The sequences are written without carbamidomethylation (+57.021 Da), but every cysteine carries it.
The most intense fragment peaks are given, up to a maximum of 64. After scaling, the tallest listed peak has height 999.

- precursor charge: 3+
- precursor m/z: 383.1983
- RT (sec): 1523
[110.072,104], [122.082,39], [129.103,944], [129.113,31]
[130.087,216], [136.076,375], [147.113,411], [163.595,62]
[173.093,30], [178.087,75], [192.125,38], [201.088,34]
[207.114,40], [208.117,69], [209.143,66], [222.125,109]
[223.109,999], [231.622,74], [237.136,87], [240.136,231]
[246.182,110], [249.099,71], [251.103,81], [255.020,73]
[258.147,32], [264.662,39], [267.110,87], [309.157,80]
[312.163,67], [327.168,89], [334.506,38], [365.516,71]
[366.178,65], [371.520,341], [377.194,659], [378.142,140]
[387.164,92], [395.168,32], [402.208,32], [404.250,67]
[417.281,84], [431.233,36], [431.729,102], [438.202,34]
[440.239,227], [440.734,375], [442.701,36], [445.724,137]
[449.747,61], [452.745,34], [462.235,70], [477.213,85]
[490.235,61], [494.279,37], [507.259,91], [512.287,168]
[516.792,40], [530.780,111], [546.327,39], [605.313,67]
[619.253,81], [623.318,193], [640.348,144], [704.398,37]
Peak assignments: y1-H2O = 129.103 | p-H2O³⁺ = 377.194 | y1 = 147.113 | Y immonium = 136.076 | b2-H2O = 240.136 | y1-NH3 = 130.087 | y5-NH3 = 623.318 | y4 = 512.287 | y5 = 640.348 | y7²⁺ = 445.724 | y2 = 246.182 | H immonium = 110.072 | internal-KSYQ = 507.259 | b3-H2O = 327.168 | y5-NH3²⁺ = 312.163 | internal-EHV = 366.178 | b4-H2O = 490.235 | y3²⁺ = 192.125 | y4-H2O = 494.279 | b7-H2O²⁺ = 442.701 | internal-QEH = 395.168 | b2 = 258.147 | y6²⁺ = 402.208 | b3²⁺ = 173.093
Peptide call: EKSYQEHVK, very strong
Elemental formula: C50H78N14O17
Precursor mass error: +5.3 ppm
Bonds covered: 7 of 8
Precursor neutral mass: 1146.573 Da
Order taken from the database: E1-K2

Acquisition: The sample was taken from Homo sapiens. Proteolysis was carried out with trypsin. Fragmented by HCD.